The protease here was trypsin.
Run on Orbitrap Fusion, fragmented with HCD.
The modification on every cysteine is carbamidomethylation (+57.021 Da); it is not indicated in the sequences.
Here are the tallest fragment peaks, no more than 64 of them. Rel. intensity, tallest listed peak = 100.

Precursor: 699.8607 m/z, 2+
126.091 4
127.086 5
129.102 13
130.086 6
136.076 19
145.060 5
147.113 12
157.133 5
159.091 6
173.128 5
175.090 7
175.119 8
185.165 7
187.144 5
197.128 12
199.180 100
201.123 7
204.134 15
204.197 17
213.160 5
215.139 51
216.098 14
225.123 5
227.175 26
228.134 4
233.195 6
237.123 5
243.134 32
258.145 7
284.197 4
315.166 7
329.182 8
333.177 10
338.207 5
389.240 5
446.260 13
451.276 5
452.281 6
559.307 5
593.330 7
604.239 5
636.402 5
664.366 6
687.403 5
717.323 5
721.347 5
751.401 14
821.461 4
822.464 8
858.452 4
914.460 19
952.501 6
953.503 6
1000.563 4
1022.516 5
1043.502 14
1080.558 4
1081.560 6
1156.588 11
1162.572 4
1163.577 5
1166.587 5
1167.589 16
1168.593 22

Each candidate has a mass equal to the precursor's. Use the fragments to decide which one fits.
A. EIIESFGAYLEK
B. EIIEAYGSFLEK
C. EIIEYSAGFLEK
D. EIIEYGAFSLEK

Option C.

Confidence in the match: high
Assigned peaks: 147.113: y1; 389.240: y3; 593.330: y5; 664.366: y6; 751.401: y7; 914.460: y8; 1043.502: y9; 1156.588: y10; 243.134: b2; 129.102: y1-H2O; 130.086: y1-NH3; 258.145: y2-H2O; 225.123: b2-H2O; 338.207: b3-H2O; 215.139: a2; 216.098: int SAG; 136.076: imm Y